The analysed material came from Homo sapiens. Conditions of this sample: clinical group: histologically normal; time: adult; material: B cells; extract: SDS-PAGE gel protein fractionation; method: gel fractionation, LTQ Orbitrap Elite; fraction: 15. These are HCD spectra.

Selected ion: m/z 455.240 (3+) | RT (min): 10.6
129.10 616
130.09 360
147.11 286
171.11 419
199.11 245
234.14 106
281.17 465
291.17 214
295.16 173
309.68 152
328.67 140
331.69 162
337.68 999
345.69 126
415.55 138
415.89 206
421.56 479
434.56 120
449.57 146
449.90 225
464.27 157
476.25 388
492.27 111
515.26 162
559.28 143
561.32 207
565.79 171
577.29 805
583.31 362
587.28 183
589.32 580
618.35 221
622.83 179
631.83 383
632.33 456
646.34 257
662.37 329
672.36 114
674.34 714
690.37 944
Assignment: TPTRPHPTGQGSK
Confidence: 0.99
PTMs: none | Chemical formula: C57H94N20O19 | Calculated mass: 1362.7004 Da | Protein match: Sarcoplasmic/endoplasmic reticulum calcium ATPase 3 (ATP2A3, Q93084) | Residues: 499-511 | Taxon: Homo sapiens | Measured neutral mass: 1362.698 Da
Fragment ions: y1-18 at 129.10; y1-17 at 130.09; y1 at 147.11; a2 at 171.11; b2 at 199.11; y2 at 234.14; y3 at 291.17; y7-18(2+) at 328.67; y7(2+) at 337.68; b6(2+) at 345.69; y12(3+) at 421.56; y5 at 476.25; internal TRPH at 492.27; y6-18 at 559.28; b11(2+) at 565.79; y6 at 577.29; y11(2+) at 583.31; internal PTRPH at 589.32; y12-18(2+) at 622.83; y12(2+) at 631.83; y12(2+) M+1 at 632.33; a6 at 662.37; b6-18 at 672.36; y7 at 674.34; b6 at 690.37